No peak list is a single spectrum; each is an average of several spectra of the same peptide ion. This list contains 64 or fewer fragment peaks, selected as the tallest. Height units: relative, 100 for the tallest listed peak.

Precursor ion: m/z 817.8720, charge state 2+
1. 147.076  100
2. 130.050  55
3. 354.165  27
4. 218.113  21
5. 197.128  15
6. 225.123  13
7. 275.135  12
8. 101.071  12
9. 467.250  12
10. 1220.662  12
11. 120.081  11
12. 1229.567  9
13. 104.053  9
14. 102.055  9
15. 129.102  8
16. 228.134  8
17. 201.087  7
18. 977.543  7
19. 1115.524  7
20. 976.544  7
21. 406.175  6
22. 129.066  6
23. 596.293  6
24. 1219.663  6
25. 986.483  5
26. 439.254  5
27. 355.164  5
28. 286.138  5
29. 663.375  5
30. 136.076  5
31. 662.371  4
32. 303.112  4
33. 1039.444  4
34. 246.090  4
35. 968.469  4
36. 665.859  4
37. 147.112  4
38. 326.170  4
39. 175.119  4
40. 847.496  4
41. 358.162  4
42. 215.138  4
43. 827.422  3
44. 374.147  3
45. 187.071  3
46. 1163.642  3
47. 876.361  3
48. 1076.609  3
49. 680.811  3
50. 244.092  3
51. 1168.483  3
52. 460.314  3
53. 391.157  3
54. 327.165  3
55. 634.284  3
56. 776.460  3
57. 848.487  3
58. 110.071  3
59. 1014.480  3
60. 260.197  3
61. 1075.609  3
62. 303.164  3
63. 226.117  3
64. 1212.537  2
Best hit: E(-18.01)IELEDKFENMGAQ
Reliability: 99%
PTMs: cyclisation to pyroglutamate on E1 | Formula: C70H107N17O26S | Monoisotopic mass: 1633.7294 Da | Intensity explained: 75% | Stretches of unproven order: E1-I2, D6-F8
Peak assignments: 147.08 (y1) | 218.11 (y2) | 275.14 (y3) | 406.18 (y4) | 1039.44 (y9) | 1168.48 (y10) | 225.12 (b2) | 354.17 (b3) | 467.25 (b4) | 596.29 (b5) | 986.48 (b8) | 1115.52 (b9) | 1229.57 (b10) | 680.81 (b11(2+)) | 129.07 (y1-18) | 130.05 (y1-17) | 201.09 (y2-17) | 968.47 (b8-18) | 1212.54 (b10-17) | 197.13 (a2) | 326.17 (a3) | 439.25 (a4) | 244.09 (int(EN)) | 246.09 (int(NM)) | 303.11 (int(NMG)) | 358.16 (int(LED)) | 374.15 (int(NMGA)) | 391.16 (int(FEN)) | 101.07 (imm(Q)) | 102.06 (imm(E)) | 104.05 (imm(M)) | 120.08 (imm(F)) | 355.16 (b3 iso1)

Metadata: The sample was obtained from Escherichia coli. Note that fragmentation was by HCD.